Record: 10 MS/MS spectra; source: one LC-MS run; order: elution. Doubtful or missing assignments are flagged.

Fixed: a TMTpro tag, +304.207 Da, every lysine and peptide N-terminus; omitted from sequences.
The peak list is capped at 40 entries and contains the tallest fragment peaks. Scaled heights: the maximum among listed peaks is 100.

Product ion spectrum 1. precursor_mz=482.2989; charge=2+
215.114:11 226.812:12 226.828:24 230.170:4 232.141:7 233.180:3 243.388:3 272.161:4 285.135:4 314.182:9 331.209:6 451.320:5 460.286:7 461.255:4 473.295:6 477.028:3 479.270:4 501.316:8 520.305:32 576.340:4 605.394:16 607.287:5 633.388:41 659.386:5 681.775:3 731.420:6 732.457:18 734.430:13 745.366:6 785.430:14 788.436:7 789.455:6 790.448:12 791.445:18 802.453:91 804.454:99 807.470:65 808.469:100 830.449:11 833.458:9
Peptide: GTGIVGR
Confidence: 45%
Other contenders: something unlisted (confidence 55%)
Marked peaks: 232.141: y2; 331.209: y3; 501.316: y5; 520.305: b3; 633.388: b4; 732.457: b5; 215.114: y2-NH3; 314.182: y3-NH3; 605.394: a4; 473.295: precursor-H2O^2+

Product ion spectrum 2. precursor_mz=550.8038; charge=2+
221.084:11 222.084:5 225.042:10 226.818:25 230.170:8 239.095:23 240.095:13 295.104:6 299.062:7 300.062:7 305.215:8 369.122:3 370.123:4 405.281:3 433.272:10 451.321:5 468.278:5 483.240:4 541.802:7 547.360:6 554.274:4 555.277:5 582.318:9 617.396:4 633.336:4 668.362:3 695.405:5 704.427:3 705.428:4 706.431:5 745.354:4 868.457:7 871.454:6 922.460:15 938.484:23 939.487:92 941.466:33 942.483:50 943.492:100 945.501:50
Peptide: YNLSSGR
Confidence: 30%
Other contenders: something unlisted (confidence 70%)
Marked peaks: 633.336: y6; 468.278: b1; 582.318: b2; 695.405: b3; 541.802: precursor-H2O^2+; 305.215: intact tag

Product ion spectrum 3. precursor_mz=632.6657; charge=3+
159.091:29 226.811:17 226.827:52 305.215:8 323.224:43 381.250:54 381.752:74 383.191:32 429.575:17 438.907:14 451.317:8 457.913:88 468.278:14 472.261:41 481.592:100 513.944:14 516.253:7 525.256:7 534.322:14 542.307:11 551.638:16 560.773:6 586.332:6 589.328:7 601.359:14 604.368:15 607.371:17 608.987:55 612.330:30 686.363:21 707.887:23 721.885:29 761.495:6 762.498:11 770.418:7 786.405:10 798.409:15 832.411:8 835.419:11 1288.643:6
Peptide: no peptide assigned

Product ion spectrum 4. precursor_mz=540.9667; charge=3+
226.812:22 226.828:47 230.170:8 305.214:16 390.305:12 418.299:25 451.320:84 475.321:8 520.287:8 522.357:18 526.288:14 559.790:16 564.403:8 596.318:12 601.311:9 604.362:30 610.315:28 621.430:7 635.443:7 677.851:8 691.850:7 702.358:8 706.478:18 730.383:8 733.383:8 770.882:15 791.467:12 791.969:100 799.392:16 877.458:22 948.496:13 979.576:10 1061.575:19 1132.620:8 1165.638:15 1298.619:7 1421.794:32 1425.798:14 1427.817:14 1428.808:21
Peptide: no peptide assigned

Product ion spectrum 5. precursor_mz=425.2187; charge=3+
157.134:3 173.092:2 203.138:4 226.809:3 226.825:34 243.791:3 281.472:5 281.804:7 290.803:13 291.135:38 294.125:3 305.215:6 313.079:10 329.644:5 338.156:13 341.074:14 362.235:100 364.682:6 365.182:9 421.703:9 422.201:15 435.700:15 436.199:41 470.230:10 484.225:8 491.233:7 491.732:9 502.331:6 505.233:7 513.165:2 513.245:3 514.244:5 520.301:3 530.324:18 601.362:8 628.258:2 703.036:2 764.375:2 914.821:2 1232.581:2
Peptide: none found

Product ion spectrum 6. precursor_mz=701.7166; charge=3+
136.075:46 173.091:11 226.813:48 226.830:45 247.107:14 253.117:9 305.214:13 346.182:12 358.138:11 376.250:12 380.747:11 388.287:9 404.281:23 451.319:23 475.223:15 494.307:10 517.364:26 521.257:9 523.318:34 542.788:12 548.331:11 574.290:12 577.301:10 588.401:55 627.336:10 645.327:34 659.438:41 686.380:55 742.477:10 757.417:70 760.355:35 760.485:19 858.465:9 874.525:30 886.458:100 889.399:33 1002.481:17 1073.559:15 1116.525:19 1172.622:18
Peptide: VIAATNLNLEDAVENGR
Confidence: 98%
Protein match: Response regulator of hydrogenase 3 activity (Sensor HydH) (hydG, Q6MHV3)
Marked peaks: 346.182: y3; 475.223: y4; 574.290: y5; 645.327: y6; 760.355: y7; 889.399: y8; 1002.481: y9; 1116.525: y10; 404.281: b1; 517.364: b2; 588.401: b3; 659.438: b4; 760.485: b5; 874.525: b6; 742.477: b5-H2O; 305.214: intact tag

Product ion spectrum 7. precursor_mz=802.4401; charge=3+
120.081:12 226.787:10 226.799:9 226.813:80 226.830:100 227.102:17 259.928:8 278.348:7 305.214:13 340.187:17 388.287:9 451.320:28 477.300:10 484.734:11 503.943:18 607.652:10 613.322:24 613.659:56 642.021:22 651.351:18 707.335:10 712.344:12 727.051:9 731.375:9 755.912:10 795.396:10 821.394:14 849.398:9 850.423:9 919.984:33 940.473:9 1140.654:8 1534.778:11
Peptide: no confident match

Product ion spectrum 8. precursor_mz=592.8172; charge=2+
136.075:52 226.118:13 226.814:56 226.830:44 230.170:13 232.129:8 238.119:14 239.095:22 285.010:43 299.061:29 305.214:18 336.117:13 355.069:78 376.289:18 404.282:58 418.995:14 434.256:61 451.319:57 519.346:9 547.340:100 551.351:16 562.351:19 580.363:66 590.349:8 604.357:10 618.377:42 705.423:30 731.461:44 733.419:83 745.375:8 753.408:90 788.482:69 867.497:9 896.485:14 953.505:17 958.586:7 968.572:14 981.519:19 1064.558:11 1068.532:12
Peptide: ELWYGNV
Confidence: 55%
Other contenders: something unlisted (confidence 45%)
Marked peaks: 232.129: y2; 434.256: b1; 547.340: b2; 733.419: b3; 896.485: b4; 953.505: b5; 519.346: a2; 705.423: a3; 136.075: Imm-Y; 305.214: intact tag

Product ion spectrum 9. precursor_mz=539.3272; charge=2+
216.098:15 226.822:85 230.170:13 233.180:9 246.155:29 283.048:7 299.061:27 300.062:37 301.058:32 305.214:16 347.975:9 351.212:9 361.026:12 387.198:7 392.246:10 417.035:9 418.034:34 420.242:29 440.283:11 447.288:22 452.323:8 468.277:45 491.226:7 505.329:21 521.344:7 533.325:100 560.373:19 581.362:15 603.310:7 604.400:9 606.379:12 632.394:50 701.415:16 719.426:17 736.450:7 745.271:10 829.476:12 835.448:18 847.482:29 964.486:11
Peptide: DLVSQLV
Confidence: 55%
Other contenders: something unlisted (confidence 45%)
Marked peaks: 420.242: b1; 533.325: b2; 632.394: b3; 719.426: b4; 847.482: b5; 701.415: b4-H2O; 829.476: b5-H2O; 392.246: a1; 505.329: a2; 604.400: a3; 305.214: intact tag

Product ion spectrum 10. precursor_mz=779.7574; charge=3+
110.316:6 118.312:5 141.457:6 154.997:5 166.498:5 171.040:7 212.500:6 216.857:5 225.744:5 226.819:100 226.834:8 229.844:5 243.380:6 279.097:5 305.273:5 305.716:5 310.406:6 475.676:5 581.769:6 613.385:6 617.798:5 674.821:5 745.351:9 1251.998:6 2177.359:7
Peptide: no peptide assigned

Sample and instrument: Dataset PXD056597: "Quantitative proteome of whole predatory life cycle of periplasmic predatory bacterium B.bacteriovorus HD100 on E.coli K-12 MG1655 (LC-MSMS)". The sample material stems from Bdellovibrio bacteriovorus HD100. Digestion was done with trypsin. Instrument: Orbitrap Fusion Lumos.